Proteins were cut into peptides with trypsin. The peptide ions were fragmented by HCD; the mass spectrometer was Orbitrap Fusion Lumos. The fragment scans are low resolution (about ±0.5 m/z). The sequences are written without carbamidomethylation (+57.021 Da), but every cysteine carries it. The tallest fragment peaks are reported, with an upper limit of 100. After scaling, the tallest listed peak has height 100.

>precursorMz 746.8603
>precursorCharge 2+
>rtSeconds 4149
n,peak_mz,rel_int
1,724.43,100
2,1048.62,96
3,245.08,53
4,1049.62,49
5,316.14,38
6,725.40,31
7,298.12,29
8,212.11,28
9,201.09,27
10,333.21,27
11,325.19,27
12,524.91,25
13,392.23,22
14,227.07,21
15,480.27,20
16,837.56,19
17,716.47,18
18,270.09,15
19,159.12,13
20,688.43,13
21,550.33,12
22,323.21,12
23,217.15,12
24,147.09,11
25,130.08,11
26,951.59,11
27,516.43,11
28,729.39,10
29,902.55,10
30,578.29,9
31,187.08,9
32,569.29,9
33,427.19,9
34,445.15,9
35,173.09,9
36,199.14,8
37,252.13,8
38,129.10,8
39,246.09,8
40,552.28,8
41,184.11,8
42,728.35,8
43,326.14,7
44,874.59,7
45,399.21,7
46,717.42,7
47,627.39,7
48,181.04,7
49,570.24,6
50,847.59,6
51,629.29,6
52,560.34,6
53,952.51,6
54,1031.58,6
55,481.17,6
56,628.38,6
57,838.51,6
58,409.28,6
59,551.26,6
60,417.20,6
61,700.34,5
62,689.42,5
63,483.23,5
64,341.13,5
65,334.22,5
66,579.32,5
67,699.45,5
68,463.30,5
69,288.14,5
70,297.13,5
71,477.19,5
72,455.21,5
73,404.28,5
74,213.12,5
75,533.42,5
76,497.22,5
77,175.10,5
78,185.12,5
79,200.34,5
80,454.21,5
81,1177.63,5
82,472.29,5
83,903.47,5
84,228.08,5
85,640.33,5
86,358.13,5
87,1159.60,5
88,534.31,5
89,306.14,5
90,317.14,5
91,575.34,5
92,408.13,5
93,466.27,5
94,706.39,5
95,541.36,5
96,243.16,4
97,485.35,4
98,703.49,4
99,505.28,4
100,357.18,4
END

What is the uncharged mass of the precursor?
1491.706 Da; that is (m/z − 1.00728) times 2.

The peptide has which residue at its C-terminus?
K (lysine).

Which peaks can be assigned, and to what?
129.10 -> y_1-H2O | 130.08 -> y_1-NH3 | 147.09 -> y_1 | 159.12 -> immonium W | 217.15 -> a_2 | 227.07 -> b_2-H2O | 245.08 -> b_2 | 288.14 -> a_3 | 298.12 -> b_3-H2O | 316.14 -> b_3 | 333.21 -> y_2 | 417.20 -> a_4 | 427.19 -> b_4-H2O | 445.15 -> b_4 | 463.30 -> y_3-NH3 | 480.27 -> y_3 | 481.17 -> y_3 isotope | 524.91 -> y_8++ | 627.39 -> y_4 | 706.39 -> y_5-H2O | 724.43 -> y_5 | 725.40 -> y_5 isotope | 837.56 -> y_6 | 838.51 -> y_6 isotope | 951.59 -> y_7 | 952.51 -> y_7 isotope | 1031.58 -> y_8-NH3 | 1048.62 -> y_8 | 1049.62 -> y_8 isotope | 1159.60 -> y_9-H2O | 1177.63 -> y_9

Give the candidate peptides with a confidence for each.
#1 EDAEPNLPFFWK | 99%

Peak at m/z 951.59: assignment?
That peak, m/z 951.59, is y_7: the last 7 residues (NLPFFWK), charge 1+.